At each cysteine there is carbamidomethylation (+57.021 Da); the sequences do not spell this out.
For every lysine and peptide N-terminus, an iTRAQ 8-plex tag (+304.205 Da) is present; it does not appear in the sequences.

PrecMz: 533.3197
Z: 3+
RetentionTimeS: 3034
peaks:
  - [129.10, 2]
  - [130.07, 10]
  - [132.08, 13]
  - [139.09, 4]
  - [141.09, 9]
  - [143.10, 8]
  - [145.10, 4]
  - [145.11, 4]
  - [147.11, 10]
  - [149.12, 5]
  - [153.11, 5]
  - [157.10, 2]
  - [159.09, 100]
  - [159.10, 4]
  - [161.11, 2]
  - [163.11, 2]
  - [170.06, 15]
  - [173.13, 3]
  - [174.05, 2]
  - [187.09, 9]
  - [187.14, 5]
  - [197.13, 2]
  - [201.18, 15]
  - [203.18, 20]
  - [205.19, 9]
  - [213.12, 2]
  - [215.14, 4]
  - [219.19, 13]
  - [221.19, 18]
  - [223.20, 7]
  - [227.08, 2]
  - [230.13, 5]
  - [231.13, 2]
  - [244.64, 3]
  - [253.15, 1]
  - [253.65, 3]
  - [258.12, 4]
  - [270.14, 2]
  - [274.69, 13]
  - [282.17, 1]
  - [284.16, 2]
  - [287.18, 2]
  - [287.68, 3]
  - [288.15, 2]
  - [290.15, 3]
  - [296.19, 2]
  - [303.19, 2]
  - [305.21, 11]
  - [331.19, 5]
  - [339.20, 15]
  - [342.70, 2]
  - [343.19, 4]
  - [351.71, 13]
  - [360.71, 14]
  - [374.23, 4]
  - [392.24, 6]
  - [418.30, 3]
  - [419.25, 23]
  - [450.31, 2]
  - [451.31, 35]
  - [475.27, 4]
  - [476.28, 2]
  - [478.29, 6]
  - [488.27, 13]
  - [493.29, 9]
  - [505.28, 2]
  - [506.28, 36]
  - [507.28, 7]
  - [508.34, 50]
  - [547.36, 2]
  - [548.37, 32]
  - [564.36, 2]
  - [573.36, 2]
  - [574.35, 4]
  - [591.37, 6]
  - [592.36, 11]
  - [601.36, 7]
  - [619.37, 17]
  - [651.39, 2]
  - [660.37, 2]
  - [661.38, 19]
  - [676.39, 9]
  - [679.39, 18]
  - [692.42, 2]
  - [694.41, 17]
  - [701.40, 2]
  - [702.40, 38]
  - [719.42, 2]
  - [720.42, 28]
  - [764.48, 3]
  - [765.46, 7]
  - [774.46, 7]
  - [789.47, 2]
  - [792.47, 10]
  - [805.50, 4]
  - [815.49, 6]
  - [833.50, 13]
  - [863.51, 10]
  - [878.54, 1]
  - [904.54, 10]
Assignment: NSITLAWGK
P(correct): 90%
PTMs: only the fixed ones; Elemental formula: C59[13C]14H120N18[15N]2O19; Calculated monoisotopic mass: 1596.9449 Da; Share of listed intensity explained: 49%; Bond coverage: 8 of 8; Measured neutral mass: 1596.937 Da
Labelled peaks:
- W immonium, 159.09
- int. IT-CO, 187.14
- int. IT-H2O, 197.13
- int. IT, 215.14
- int. AW-CO, 230.13
- int. AW, 258.12
- y3-NH3++, 339.20
- b1+, 419.25
- y1+, 451.31
- a2+, 478.29
- b2-H2O+, 488.27
- b2+, 506.28
- y2+, 508.34
- a3+, 591.37
- b3-H2O+, 601.36
- b3+, 619.37
- a4+, 692.42
- y3+, 694.41
- b4-H2O+, 702.40
- b4+, 720.42
- y4+, 765.46
- a5+, 805.50
- b5-H2O+, 815.49
- b5+, 833.50
- y5+, 878.54
- b6+, 904.54

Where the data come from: Sample origin: Sus scrofa domesticus. Sample details: run type: fraction series; strain: Duroc x Landrace x Large White crossbred; material: longissimus dorsi skeletal muscle; multiplexed diets: control (1.31% lysine), lysine deficiency (0.83% lysine), lysine rescue, pooled reference; fraction: 8. Protein cleavage by trypsin. MS2 spectra: HCD, acquired on Orbitrap Fusion.